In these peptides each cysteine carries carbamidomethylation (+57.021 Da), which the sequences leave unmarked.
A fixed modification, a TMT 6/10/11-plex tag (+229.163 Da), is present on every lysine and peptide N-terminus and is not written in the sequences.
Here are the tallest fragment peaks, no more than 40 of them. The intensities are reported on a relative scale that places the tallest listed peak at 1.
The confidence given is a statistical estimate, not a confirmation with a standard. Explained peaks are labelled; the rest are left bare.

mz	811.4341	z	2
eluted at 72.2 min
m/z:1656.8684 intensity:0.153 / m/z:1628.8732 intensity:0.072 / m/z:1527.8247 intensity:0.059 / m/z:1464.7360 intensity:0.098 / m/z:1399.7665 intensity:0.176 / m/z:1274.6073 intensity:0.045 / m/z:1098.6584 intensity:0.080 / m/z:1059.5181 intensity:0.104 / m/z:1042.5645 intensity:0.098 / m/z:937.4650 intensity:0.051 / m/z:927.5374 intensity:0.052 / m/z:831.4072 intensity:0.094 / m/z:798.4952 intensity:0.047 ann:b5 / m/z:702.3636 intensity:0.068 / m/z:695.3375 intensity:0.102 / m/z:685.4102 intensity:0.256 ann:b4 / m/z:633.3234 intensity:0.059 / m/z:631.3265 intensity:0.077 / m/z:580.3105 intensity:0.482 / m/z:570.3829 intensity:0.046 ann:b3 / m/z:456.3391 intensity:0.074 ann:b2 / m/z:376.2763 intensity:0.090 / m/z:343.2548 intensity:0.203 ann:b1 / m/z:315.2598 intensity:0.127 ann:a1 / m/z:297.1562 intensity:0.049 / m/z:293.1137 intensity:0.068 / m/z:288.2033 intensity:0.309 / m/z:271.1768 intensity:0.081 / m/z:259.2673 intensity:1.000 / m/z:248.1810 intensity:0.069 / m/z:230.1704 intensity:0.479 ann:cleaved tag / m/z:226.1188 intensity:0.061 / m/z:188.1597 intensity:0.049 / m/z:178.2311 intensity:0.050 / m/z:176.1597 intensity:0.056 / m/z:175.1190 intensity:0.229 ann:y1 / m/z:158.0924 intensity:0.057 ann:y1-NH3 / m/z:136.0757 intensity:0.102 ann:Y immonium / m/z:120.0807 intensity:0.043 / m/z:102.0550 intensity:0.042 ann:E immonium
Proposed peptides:
1. ILNDLTEQGYAR, good
Share of listed intensity explained: 30% | Bond coverage: 6 of 11

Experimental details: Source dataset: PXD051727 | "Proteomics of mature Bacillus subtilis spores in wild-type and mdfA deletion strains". Organism of origin: Bacillus subtilis PY79. Conditions of this sample: strain: PY79; material: mature spores; extract: high pH reversed-phase peptide fraction; fraction: 1. Enzyme: trypsin. The instrument used was Orbitrap Fusion.